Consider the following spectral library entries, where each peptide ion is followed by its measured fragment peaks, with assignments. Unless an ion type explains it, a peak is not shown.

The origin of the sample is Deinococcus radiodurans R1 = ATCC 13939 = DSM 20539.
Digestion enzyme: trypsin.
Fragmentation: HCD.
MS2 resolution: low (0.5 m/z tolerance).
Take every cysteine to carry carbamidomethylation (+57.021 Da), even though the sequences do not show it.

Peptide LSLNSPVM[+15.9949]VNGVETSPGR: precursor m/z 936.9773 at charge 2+
peak_mz=201.22 | relInt=2424 | ann=b2
peak_mz=329.17 | relInt=2990 | ann=y3
peak_mz=517.18 | relInt=2756 | ann=y5
peak_mz=646.40 | relInt=7473 | ann=y6
peak_mz=802.65 | relInt=2211 | ann=y8
peak_mz=916.65 | relInt=9616 | ann=y9
peak_mz=1015.66 | relInt=2268 | ann=y10
peak_mz=1162.62 | relInt=2680 | ann=y11
peak_mz=1358.94 | relInt=9999 | ann=y13
peak_mz=1359.76 | relInt=2739 | ann=y13 isotope
Reliability: 99%

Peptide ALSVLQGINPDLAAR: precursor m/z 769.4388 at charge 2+
peak_mz=157.12 | relInt=886 | ann=a2 or y1-H2O
peak_mz=175.34 | relInt=831 | ann=y1
peak_mz=185.15 | relInt=846 | ann=b2
peak_mz=254.27 | relInt=1178 | ann=b3-H2O
peak_mz=272.21 | relInt=1615 | ann=b3
peak_mz=353.23 | relInt=2910 | ann=b4-H2O
peak_mz=371.21 | relInt=1908 | ann=b4
peak_mz=484.23 | relInt=1062 | ann=b5
peak_mz=595.21 | relInt=785 | ann=b6-NH3
peak_mz=642.51 | relInt=2208 | ann=y6
peak_mz=643.54 | relInt=812 | ann=y6 isotope
peak_mz=756.50 | relInt=3755 | ann=y7
peak_mz=760.52 | relInt=824 | ann=p-H2O(2+)
peak_mz=926.68 | relInt=9999 | ann=y9
peak_mz=927.70 | relInt=1888 | ann=y9 isotope
peak_mz=993.63 | relInt=1647 | ann=b10
peak_mz=1054.84 | relInt=3930 | ann=y10
peak_mz=1055.83 | relInt=748 | ann=y10 isotope
peak_mz=1167.78 | relInt=2481 | ann=y11
Reliability: 99%

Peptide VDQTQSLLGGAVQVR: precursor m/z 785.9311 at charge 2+
peak_mz=175.35 | relInt=1697 | ann=y1
peak_mz=343.32 | relInt=1795 | ann=b3
peak_mz=384.33 | relInt=1715 | ann=y3-H2O
peak_mz=427.45 | relInt=1631 | ann=b4-NH3
peak_mz=444.29 | relInt=1934 | ann=b4
peak_mz=501.56 | relInt=3217 | ann=y4
peak_mz=629.47 | relInt=2933 | ann=y6
peak_mz=686.46 | relInt=9999 | ann=y7
peak_mz=799.68 | relInt=7601 | ann=y8
peak_mz=912.79 | relInt=1679 | ann=y9
peak_mz=999.92 | relInt=7407 | ann=y10
peak_mz=1127.80 | relInt=2849 | ann=y11
peak_mz=1228.80 | relInt=2738 | ann=y12
Reliability: 99%

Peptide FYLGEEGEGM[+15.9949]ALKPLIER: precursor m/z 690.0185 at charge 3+
peak_mz=175.24 | relInt=922 | ann=y1
peak_mz=283.22 | relInt=9999 | ann=a2
peak_mz=311.21 | relInt=6240 | ann=b2
peak_mz=470.59 | relInt=3232 | ann=y8(2+)
peak_mz=543.96 | relInt=2468 | ann=y9(2+)
peak_mz=572.83 | relInt=1054 | ann=y10(2+)
peak_mz=627.53 | relInt=6503 | ann=y5
peak_mz=628.47 | relInt=1610 | ann=y5 isotope
peak_mz=665.57 | relInt=2102 | ann=y12(2+)
peak_mz=730.03 | relInt=843 | ann=y13(2+)
peak_mz=755.60 | relInt=2546 | ann=y6
peak_mz=794.55 | relInt=1104 | ann=y14(2+)
peak_mz=823.34 | relInt=5034 | ann=y15(2+)
peak_mz=868.75 | relInt=1446 | ann=y7
peak_mz=879.81 | relInt=5463 | ann=y16(2+)
peak_mz=939.74 | relInt=8012 | ann=y8
peak_mz=940.69 | relInt=5576 | ann=y8 isotope
peak_mz=961.34 | relInt=906 | ann=y17(2+)
peak_mz=1086.78 | relInt=1822 | ann=y9
peak_mz=1087.83 | relInt=1421 | ann=y9 isotope
peak_mz=1143.88 | relInt=902 | ann=y10
Reliability: 99%

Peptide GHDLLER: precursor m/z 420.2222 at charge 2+
peak_mz=110.08 | relInt=4453 | ann=Imm-H
peak_mz=158.15 | relInt=1175 | ann=y1-NH3
peak_mz=167.15 | relInt=5732 | ann=a2
peak_mz=175.18 | relInt=6264 | ann=y1
peak_mz=195.16 | relInt=7153 | ann=b2
peak_mz=292.16 | relInt=1263 | ann=b3-H2O
peak_mz=304.24 | relInt=1233 | ann=y2
peak_mz=310.24 | relInt=2834 | ann=b3
peak_mz=391.90 | relInt=2683 | ann=y6(2+)
peak_mz=530.36 | relInt=3701 | ann=y4
peak_mz=531.33 | relInt=1097 | ann=y4 isotope
peak_mz=645.50 | relInt=9999 | ann=y5
peak_mz=646.52 | relInt=1882 | ann=y5 isotope
Reliability: 99%